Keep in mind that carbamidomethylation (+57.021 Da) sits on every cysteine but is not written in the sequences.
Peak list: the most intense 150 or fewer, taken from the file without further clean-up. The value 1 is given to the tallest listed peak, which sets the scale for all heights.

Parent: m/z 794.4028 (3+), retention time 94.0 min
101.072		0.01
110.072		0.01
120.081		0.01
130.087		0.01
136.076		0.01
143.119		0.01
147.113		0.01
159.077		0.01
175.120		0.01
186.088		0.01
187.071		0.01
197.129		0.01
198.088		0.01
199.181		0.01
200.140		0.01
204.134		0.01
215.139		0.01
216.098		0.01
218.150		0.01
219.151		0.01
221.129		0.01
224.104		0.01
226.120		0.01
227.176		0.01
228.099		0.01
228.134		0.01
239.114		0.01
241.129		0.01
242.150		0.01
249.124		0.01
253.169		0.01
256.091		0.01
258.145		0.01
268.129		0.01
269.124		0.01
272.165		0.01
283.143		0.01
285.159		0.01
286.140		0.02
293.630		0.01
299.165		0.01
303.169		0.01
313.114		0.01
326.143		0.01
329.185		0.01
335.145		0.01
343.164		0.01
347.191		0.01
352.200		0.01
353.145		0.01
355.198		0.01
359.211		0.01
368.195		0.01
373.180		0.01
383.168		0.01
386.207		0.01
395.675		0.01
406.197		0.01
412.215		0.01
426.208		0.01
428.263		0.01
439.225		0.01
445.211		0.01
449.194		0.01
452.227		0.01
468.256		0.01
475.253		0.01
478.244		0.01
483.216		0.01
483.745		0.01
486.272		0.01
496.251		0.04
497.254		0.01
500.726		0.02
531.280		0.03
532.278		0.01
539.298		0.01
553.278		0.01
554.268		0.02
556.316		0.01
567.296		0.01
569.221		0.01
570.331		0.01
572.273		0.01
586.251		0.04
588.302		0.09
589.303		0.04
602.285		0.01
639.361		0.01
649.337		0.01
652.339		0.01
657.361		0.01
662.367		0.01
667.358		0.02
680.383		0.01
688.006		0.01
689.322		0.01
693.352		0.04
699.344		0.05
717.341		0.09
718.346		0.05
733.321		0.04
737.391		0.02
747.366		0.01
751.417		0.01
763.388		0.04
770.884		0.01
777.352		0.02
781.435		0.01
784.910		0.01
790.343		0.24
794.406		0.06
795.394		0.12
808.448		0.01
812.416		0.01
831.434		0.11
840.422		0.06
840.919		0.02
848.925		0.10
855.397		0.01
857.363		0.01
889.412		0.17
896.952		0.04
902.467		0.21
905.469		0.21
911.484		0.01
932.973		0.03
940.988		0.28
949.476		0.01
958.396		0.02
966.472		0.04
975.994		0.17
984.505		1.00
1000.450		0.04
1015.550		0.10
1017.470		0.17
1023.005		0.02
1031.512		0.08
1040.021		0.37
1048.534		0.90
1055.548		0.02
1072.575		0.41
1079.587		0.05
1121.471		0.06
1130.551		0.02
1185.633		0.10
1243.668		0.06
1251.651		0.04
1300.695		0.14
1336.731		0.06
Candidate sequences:
  DGIQSAIRPQQGLQVGFHNCR 0.99
Formula: C100H161N35O31S
Calculated monoisotopic mass: 2380.1818 Da
Error: +2.0 ppm
Matched intensity: 61%
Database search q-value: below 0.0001
Precursor neutral mass: 2380.187 Da
Order taken from the database: D1-I3, P9-G12, N19-C20
Peak annotations: 175.120 -> y1+ | 449.194 -> y3+ | 586.251 -> y4+ | 293.630 -> y4++ | 733.321 -> y5+ | 790.343 -> y6+ | 395.675 -> y6++ | 889.412 -> y7+ | 445.211 -> y7++ | 1017.470 -> y8+ | 1130.551 -> y9+ | 770.884 -> y13++ | 848.925 -> y14++ | 905.469 -> y15++ | 940.988 -> y16++ | 984.505 -> y17++ | 1048.534 -> y18++ | 286.140 -> b3+ | 572.273 -> b6+ | 1251.651 -> b12+ | 569.221 -> y4-NH3+ | 1000.450 -> y8-NH3+ | 500.726 -> y8-NH3++ | 840.422 -> y14-NH3++ | 896.952 -> y15-NH3++ | 975.994 -> y17-NH3++ | 1040.021 -> y18-NH3++ | 268.129 -> b3-H2O+ | 483.216 -> b5-H2O+ | 258.145 -> a3+ | 794.406 -> parent+++ | 159.077 -> int SA | 186.088 -> int QG | 198.088 -> int QS-H2O | 200.140 -> int QV-CO | 216.098 -> int QS | 226.120 -> int PQ | 228.134 -> int QV | 242.150 -> int IQ | 285.159 -> int QVG | 329.185 -> int IQS | 386.207 -> int GIQS | 428.263 -> int SAIR | 652.339 -> int PQQGLQ | 101.072 -> imm(Q) | 110.072 -> imm(H) | 120.081 -> imm(F) | 840.919 -> y14-NH3++ M+1

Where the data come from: The study covers Homo sapiens and Toxoplasma gondii RH. Recorded for this sample: strain: RH AP2XII-1 mAID / AP2XI-2 mAID; material: infected human foreskin fibroblast cells; genotype: AP2XII-1 and AP2XI-2 conditional double knockdown (auxin-inducible degron); treatment: indole-3-acetic acid (AP2 depletion); time: 48 h; medium: DMEM with 10% fetal bovine serum. The proteins were cleaved with trypsin. Spectra from Q Exactive HF.